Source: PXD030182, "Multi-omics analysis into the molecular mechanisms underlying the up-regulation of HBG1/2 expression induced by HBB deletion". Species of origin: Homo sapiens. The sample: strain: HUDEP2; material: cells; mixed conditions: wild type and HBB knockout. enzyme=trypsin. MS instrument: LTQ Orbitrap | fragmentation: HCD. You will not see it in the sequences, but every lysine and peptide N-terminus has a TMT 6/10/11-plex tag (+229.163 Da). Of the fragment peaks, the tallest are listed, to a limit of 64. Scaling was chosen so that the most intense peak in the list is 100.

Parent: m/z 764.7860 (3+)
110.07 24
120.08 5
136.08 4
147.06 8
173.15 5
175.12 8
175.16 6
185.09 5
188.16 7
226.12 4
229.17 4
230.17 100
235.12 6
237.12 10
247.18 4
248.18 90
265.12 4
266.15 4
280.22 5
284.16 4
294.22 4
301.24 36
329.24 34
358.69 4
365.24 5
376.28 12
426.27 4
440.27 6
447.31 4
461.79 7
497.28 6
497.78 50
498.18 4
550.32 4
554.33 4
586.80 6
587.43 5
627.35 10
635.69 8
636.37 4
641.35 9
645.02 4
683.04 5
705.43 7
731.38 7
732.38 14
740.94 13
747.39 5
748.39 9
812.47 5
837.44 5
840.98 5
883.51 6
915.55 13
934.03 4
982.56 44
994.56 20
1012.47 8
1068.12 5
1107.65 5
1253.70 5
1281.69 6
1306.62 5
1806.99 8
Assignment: VPSVAEAPQLRPAGTAAAK
Assignment confidence: probable
Mods: only the fixed ones
Chemical formula: C96[13C]8H176N26[15N]2O29
Theoretical neutral mass: 2291.3367 Da
Precursor error: -0.2 ppm
Matched intensity: 40%
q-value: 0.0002
Protein: KN motif and ankyrin repeat domain-containing protein 2 (KANK2, Q63ZY3)
Position in protein: 538-556
Taxon: Homo sapiens
Observed mass: 2291.336 Da
Order not fixed by the main ion series: S3-V4, A5-E6, P8-R11, P12-A17
Interpreted peaks:
376.28: y1
447.31: y2
915.55: y8
705.43: y12++
740.94: y13++
840.98: y15++
934.03: y17++
982.56: y18++
329.24: b1
812.47: b6
883.51: b7
301.24: a1
226.12: int. PAG
266.15: int. PSV-H2O
284.16: int. PSV
230.17: intact tag